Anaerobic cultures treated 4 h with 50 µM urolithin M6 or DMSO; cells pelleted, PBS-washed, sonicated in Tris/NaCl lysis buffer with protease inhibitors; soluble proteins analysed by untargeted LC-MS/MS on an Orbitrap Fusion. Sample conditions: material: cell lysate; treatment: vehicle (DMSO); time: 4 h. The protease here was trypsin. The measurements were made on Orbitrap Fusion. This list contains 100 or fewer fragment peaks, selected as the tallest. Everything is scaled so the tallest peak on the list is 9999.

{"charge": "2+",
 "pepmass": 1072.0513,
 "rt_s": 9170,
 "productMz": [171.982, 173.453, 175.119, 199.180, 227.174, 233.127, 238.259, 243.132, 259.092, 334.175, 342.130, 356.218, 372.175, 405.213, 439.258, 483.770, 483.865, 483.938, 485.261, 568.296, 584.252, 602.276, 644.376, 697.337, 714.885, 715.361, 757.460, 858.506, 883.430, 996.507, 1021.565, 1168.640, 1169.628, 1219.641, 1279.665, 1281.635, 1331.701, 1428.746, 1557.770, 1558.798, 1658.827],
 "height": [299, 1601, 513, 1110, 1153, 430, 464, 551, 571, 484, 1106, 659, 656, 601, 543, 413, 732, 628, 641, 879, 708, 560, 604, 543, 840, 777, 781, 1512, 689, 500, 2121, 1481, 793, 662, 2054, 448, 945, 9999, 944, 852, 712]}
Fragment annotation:
mz,ion
175.119,y1 +R
644.376,y5
757.460,y6 +L
858.506,y7 +T
1021.565,y8 +Y
1168.640,y9 +F
1331.701,y10 +Y
1428.746,y11 +P
714.885,y11++
1557.770,y12 +E
1658.827,y13 +T
227.174,b2 +LL
356.218,b3 +E
485.261,b4 +E
715.361,b6 +TE
568.296,b5-H2O
697.337,b6-H2O
199.180,a2
259.092,internal-EE
372.175,internal-LEE
Candidate: LLEETEPYFYTLQDLIR
Estimated confidence: confident
Other possibilities: none
Molecular formula: C100H151N21O31
Explained intensity: 64%
Bond coverage: 12 of 16
Observed mass: 2142.088 Da
Order not fixed by the main ion series: Q13-I16
Apparently also in the isolation window: AYVAVIDMPSVIPFTTFDR (2+), giving b3 334.175, b4 405.213, y7 883.430, y11 1279.665